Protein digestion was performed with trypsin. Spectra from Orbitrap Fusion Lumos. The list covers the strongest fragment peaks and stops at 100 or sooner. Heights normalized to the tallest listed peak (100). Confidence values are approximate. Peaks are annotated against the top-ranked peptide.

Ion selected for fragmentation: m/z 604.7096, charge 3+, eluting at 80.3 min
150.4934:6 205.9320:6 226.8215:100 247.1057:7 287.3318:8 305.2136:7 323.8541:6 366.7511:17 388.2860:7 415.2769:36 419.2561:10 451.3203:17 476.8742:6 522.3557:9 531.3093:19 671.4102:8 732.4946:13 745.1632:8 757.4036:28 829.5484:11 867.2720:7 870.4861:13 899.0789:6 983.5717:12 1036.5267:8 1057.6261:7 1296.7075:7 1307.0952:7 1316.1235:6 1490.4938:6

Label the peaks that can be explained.
- 451.3203: y1 +K[TMTpro]
- 522.3557: y2 +A
- 732.4946: y4 +PL
- 366.7511: y4^2
- 829.5484: y5 +P
- 415.2769: y5^2
- 531.3093: b2 +[TMTpro]-PE
- 757.4036: b4 +PE
- 870.4861: b5 +I
- 983.5717: b6 +L
- 305.2136: intact tag

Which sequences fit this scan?
[TMTpro]-PEPEILPPLAK[TMTpro]
P(correct): 0.99

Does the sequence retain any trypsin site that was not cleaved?
No site was missed.

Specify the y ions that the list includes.
y1, y2, y4 and y5.

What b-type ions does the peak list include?
b2, b4, b5 and b6.

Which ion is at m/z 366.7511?
m/z 366.7511 represents y4^2, namely the last 4 residues (PLAK), charge 2+.